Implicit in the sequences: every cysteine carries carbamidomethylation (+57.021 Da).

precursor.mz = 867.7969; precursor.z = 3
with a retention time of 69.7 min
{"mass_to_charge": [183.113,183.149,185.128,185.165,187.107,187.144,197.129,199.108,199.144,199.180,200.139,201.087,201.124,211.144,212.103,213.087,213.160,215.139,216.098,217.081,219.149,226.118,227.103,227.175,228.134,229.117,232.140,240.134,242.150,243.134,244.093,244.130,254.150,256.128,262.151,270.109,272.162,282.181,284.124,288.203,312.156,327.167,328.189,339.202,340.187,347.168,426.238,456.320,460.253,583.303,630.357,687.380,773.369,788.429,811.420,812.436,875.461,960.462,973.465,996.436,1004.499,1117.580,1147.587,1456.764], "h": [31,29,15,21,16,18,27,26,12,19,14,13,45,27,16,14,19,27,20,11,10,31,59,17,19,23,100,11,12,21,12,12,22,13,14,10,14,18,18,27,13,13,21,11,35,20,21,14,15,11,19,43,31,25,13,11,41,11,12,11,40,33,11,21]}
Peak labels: b2-H2O 183.113 | b2 201.124 | int TGG 216.098 | int TAA-H2O 226.118 | int GGL 228.134 | y2 232.140 | int TAA 244.130 | b3-H2O 254.150 | b3 272.162 | int PEL 340.187 | y3 347.168 | b5-H2O 426.238 | y4 460.253 | y6 630.357 | y7 687.380 | y8 788.429 | y9 875.461 | y10 1004.499 | y11 1117.580 | y14 1456.764
Likeliest peptide: VTAATLSELSTAPELLESTGGLLDGR
Match confidence: highly likely
Calculated monoisotopic mass: 2600.3545 Da; Error: +5.5 ppm; Explained intensity: 44%; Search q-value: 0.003

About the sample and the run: Digested with trypsin. The technique used to fragment the peptides was HCD.